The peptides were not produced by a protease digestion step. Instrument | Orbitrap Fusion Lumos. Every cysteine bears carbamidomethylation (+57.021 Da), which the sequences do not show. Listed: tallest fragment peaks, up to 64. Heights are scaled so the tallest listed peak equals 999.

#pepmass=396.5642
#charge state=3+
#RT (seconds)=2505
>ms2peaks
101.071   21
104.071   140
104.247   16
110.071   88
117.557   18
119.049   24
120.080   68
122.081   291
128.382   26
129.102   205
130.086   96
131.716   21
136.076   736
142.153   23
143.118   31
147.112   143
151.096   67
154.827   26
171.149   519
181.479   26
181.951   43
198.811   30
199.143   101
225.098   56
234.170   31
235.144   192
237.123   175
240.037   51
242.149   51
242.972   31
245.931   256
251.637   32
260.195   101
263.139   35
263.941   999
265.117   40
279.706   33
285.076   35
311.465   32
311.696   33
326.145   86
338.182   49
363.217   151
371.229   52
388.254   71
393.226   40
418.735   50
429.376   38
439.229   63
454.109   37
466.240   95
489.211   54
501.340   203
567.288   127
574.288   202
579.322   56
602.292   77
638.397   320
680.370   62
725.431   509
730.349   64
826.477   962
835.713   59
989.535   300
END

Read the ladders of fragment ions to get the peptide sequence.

The precursor ion at m/z 396.5642 carries charge 3+, so its neutral mass is 1186.671 Da.

y series, read from the C-terminus, beginning at water plus a proton (19.018):
y1 147.112: +128.094 = K
y2 260.195: +113.083 = L/I
y3 388.254: +128.059 = Q
y4 501.340: +113.086 = L/I
y5 638.397: +137.057 = H
y6 725.431: +87.034 = S
y7 826.477: +101.046 = T
y8 989.535: +163.058 = Y
Interval from the last y ion to the full peptide (MH+): 198.14 = possibly V + V

These steps get as far as [198.14]YTSHLQLK, leaving the gaps open. I and L are not distinguished.

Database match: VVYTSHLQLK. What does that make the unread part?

198.14 Da is VV, whose residues add up to 198.137.
Total: 1186.671 Da calculated, 1186.671 Da from the precursor.

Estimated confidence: 0.99
Marked peaks: imm(Q) 101.071 | imm(H) 110.071 | y1-H2O 129.102 | y1-NH3 130.086 | imm(Y) 136.076 | y1 147.112 | a2 171.149 | b2 199.143 | int. SH 225.098 | int. VY-CO 235.144 | int. YT-CO 237.123 | int. LQ 242.149 | y2 260.195 | int. VY 263.139 | int. YT 265.117 | int. TSH 326.145 | int. SHL 338.182 | y6++ 363.217 | y3-NH3 371.229 | y3 388.254 | int. TSHL 439.229 | int. SHLQ 466.240 | y4 501.340 | y5 638.397 | y6 725.431 | y7 826.477 | y8 989.535